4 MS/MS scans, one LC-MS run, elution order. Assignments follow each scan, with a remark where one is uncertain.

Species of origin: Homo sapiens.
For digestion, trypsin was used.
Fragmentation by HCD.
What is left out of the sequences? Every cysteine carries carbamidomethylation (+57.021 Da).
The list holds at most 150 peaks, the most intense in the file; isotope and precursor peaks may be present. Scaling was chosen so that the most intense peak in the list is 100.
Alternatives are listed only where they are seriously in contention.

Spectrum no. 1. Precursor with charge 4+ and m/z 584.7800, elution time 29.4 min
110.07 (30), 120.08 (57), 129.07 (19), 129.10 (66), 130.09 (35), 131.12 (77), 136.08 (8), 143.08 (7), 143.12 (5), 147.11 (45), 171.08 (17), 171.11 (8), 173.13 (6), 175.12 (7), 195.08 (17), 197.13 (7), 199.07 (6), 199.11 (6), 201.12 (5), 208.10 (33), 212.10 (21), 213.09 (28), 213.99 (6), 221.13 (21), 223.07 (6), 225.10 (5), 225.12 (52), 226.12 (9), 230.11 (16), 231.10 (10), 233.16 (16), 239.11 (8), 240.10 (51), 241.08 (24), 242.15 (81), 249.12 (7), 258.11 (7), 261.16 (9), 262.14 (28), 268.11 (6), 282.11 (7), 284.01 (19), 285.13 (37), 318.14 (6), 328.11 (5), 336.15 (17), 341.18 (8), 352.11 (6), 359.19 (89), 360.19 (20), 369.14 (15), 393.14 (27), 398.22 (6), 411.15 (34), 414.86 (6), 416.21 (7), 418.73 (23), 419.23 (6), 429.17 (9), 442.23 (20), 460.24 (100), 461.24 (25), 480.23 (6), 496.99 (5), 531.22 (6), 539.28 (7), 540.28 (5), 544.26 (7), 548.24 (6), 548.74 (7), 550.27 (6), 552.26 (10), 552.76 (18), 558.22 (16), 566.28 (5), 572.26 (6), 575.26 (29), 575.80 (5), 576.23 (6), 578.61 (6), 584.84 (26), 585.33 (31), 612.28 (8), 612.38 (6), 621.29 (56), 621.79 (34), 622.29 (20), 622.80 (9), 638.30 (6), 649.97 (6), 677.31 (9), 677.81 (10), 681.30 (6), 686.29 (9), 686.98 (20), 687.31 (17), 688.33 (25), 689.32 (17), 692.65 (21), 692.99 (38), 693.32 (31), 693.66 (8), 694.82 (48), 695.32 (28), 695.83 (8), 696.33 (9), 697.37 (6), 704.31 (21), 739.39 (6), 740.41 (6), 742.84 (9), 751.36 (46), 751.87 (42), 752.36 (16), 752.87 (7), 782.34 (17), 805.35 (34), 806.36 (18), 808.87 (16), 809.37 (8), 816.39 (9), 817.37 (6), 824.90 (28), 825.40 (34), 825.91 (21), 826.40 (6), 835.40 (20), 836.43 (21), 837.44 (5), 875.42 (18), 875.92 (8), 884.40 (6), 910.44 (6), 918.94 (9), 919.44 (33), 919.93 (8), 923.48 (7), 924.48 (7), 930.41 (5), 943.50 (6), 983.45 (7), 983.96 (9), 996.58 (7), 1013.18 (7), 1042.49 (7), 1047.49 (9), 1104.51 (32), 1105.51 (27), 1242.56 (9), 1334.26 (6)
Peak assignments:
y1	147.11
y2	262.14
y3	359.19
y4	460.24
y5	575.26
y6	704.31
y7	805.35
y9	1047.49
y10	1104.51
y10^2	552.76
y11^2	621.29
y12^2	694.82
y13^2	751.36
y14^2	824.90
y14^3	550.27
y15^2	875.42
y16^2	918.94
y17^2	983.45
b2	242.15
y1-H2O	129.10
y1-NH3	130.09
y3-H2O	341.18
y4-H2O	442.23
y6-H2O	686.29
y11-H2O^2	612.28
y13-NH3^2	742.84
y14-NH3^2	816.39
b2-NH3	225.12
b7-H2O	817.37
TP-CO internal	171.11
TP internal	199.11
PD internal	213.09
TF-CO internal	221.13
QQ[Deamidated]-CO internal	230.11
TE internal	231.10
FL-CO internal	233.16
TF internal	249.12
QQ[Deamidated] internal	258.11
FL internal	261.16
FH internal	285.13
STF-H2O internal	318.14
STF internal	336.15
LFH internal	398.22
Imm-H	110.07
Imm-F	120.08
y3 13C	360.19
y4 13C	461.24
y11^2 13C	621.79
y11^2 13C2	622.29
y11^2 13C3	622.80
y12^2 13C	695.32
y12^2 13C2	695.83
y12^2 13C3	696.33
y13^2 13C	751.87
y13^2 13C2	752.36
y13^2 13C3	752.87
y7 13C	806.36
y14^2 13C	825.40
y15^2 13C	875.92
y17^2 13C	983.96
y10 13C	1105.51
Best candidate: LQQ[Deamidated]ESTFLFHGNKTEDTPDK (80%); LQQESTFLFHGNKTEDTPDK picked at isotope +1 (20%)
The extra dalton could be deamidation or an isotope peak.
Measured neutral mass: 2335.091 Da

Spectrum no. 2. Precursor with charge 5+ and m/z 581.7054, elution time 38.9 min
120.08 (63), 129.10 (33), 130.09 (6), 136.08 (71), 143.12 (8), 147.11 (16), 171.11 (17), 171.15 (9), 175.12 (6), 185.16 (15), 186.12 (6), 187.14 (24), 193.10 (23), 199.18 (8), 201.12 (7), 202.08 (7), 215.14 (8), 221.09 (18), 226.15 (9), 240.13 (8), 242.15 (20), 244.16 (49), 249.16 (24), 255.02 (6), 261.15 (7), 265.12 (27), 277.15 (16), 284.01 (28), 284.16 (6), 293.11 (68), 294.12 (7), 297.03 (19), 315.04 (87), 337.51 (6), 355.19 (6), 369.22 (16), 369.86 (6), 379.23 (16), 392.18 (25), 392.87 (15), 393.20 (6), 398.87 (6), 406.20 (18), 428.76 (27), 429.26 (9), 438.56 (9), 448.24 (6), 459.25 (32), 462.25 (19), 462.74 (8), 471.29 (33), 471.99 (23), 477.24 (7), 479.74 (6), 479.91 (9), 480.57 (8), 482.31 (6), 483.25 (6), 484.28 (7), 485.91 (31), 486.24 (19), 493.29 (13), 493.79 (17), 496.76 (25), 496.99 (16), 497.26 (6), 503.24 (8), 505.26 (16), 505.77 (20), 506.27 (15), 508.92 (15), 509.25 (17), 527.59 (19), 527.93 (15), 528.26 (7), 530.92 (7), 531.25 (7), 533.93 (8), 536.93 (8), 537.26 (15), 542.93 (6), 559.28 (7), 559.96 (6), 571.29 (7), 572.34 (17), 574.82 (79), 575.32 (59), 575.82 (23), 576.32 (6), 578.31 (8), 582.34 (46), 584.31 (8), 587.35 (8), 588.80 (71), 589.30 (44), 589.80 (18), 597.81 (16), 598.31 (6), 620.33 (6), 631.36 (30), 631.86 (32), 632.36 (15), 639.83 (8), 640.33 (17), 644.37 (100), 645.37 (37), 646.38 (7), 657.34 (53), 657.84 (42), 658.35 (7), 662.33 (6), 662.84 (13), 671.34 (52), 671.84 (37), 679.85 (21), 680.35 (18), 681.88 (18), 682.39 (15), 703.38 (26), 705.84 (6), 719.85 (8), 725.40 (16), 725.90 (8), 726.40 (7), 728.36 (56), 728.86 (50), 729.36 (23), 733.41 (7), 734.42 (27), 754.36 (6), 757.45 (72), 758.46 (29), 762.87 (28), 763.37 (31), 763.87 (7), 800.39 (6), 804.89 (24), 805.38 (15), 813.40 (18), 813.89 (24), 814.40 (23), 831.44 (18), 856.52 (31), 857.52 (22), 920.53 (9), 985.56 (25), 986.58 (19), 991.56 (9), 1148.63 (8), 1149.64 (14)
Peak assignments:
y1	147.11
y2	244.16
y4	459.25
y5	587.35
y6	644.37
y7	757.45
y7^2	379.23
y8	856.52
y8^2	428.76
y9	985.56
y9^2	493.29
y10	1148.63
y10^2	574.82
y11^2	631.36
y12^2	681.88
y13^2	725.40
b8^2	462.25
b9^2	505.77
b9^3	337.51
b10^3	369.86
b11^2	597.81
b11^3	398.87
b12^2	671.34
b13^2	728.36
b13^3	485.91
y1-H2O	129.10
y1-NH3	130.09
y2-H2O	226.15
y3-NH3	355.19
y9-H2O^2	484.28
b9-H2O^2	496.76
b11-H2O^2	588.80
b12-H2O^2	662.33
b13-NH3^2	719.85
b14-H2O^2	762.87
b14-NH3^2	763.37
b15-H2O^2	813.40
b15-NH3^2	813.89
IG-CO internal	143.12
IG internal	171.11
GK internal	186.12
TI-CO internal	187.14
NS internal	202.08
TI internal	215.14
IY-CO internal	249.16
YE-CO internal	265.12
IY internal	277.15
YE internal	293.11
YEV internal	392.18
IYE internal	406.20
IYEV internal	505.26
Imm-F	120.08
Imm-Y	136.08
YE internal 13C	294.12
y8^2 13C	429.26
b8^2 13C	462.74
b13^3 13C	486.24
b9-H2O^2 13C	497.26
b9^2 13C	506.27
y10^2 13C	575.32
y10^2 13C2	575.82
y10^2 13C3	576.32
b11-H2O^2 13C	589.30
b11-H2O^2 13C2	589.80
b11^2 13C	598.31
y11^2 13C	631.86
y11^2 13C2	632.36
y6 13C	645.37
y6 13C2	646.38
b12^2 13C	671.84
y13^2 13C	725.90
y13^2 13C2	726.40
b13^2 13C	728.86
b13^2 13C2	729.36
y7 13C	758.46
b14-NH3^2 13C	763.87
y8 13C	857.52
Best candidate: SGSRKRNHSPSFNSTIYEVIGKSQPK (99%)
Calculated monoisotopic mass: 2903.5002 Da | Measured neutral mass: 2903.491 Da | Order not shown by the fragments: S1-H8, S23-Q24

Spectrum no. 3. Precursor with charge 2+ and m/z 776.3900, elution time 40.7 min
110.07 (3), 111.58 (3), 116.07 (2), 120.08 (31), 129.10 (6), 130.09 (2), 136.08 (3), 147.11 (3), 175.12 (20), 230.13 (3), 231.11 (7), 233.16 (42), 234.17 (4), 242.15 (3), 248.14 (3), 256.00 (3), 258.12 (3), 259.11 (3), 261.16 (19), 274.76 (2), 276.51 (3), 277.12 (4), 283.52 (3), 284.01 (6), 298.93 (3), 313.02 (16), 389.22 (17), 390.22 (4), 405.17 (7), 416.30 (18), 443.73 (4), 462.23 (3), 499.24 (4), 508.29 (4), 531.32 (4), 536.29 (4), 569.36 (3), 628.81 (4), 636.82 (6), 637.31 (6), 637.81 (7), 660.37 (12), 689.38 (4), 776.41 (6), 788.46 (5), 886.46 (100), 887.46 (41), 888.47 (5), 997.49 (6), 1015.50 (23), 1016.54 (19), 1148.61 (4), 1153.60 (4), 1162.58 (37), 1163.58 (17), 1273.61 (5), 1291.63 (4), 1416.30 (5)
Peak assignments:
y1	175.12
y3	416.30
y4	531.32
y5	660.37
y7	886.46
y7^2	443.73
y8	1015.50
y9	1162.58
b2	261.16
b3	389.22
b4	536.29
y8-H2O	997.49
y10-NH3	1273.61
y10-H2O^2	636.82
a2	233.16
a4	508.29
IQ internal	242.15
FE-H2O internal	259.11
FE internal	277.12
QFE internal	405.17
Imm-F	120.08
a2 13C	234.17
b3 13C	390.22
y7 13C	887.46
y7 13C2	888.47
y9 13C	1163.58
Best candidate: FIQFEPEEDIKR picked at isotope +1 (90%)
Calculated monoisotopic mass: 1549.7777 Da | Measured neutral mass: 1550.765 Da (M+1 peak) | Order not shown by the fragments: F1-I2, P6-E7, I10-K11

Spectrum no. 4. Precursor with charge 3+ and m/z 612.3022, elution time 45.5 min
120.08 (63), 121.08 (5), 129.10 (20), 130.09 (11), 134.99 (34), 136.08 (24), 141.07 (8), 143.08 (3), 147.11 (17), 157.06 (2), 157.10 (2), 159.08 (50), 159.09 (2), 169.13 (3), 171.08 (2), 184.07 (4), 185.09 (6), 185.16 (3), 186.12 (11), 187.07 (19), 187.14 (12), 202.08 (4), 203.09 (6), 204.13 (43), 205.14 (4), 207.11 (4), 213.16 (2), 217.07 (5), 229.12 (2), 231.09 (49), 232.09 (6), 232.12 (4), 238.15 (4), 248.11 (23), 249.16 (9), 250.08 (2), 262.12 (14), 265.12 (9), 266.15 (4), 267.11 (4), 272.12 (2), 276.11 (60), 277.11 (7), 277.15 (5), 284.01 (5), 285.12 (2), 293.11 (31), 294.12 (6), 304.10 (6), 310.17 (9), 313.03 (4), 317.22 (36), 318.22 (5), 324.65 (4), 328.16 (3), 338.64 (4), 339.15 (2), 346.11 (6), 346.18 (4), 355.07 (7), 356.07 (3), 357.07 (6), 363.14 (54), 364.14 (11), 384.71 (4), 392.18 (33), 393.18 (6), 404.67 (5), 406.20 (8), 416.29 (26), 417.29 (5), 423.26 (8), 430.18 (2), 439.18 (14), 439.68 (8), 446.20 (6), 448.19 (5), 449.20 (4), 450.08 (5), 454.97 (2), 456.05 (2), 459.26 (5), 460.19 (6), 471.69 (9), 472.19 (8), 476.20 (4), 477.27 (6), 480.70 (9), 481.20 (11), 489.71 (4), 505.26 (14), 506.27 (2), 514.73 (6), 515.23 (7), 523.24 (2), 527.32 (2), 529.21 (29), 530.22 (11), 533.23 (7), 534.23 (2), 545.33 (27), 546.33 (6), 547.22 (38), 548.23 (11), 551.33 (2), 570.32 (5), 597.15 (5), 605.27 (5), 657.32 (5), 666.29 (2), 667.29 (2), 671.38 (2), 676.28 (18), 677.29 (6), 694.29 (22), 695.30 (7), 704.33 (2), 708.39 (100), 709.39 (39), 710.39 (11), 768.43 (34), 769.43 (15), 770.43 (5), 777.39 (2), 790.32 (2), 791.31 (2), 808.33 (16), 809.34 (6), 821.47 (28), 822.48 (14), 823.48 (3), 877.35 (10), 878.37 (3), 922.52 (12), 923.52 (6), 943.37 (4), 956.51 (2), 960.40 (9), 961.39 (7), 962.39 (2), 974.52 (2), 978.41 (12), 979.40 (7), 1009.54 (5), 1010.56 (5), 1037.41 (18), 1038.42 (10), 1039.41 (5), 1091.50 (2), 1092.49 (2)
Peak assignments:
y1	147.11
y2	204.13
y3	317.22
y4	416.29
y5	545.33
y6	708.39
y7	821.47
y8	922.52
y9	1009.54
b1	157.06
y1-H2O	129.10
y1-NH3	130.09
y2-H2O	186.12
b2-H2O	276.11
b3-H2O	363.14
b4-H2O	460.19
b5-H2O	547.22
b6-H2O	694.29
b7-H2O	808.33
b7-H2O^2	404.67
b8-H2O^2	448.19
SP-CO internal	157.10
NS-H2O internal	184.07
SP internal	185.09
VI-CO internal	185.16
NS internal	202.08
VI internal	213.16
EV internal	229.12
IY-CO internal	249.16
FN internal	262.12
YE-CO internal	265.12
SPS internal	272.12
IY internal	277.15
YE internal	293.11
YEV internal	392.18
IYE internal	406.20
PSFN internal	446.20
IYEV internal	505.26
PSFNS internal	533.23
Imm-F	120.08
Imm-Y	136.08
Imm-F 13C	121.08
y2 13C	205.14
b2-H2O 13C	277.11
YE internal 13C	294.12
y3 13C	318.22
b3-H2O 13C	364.14
YEV internal 13C	393.18
y4 13C	417.29
IYEV internal 13C	506.27
PSFNS internal 13C	534.23
y5 13C	546.33
b5-H2O 13C	548.23
b6-H2O 13C	695.30
y6 13C	709.39
y6 13C2	710.39
b7-H2O 13C	809.34
y7 13C	822.48
y7 13C2	823.48
y8 13C	923.52
y9 13C	1010.56
Best candidate: [Acetyl]-NHSPSFNSTIYEVIGK (99%)
Calculated monoisotopic mass: 1833.8897 Da | Measured neutral mass: 1833.885 Da | Order not shown by the fragments: H2-N7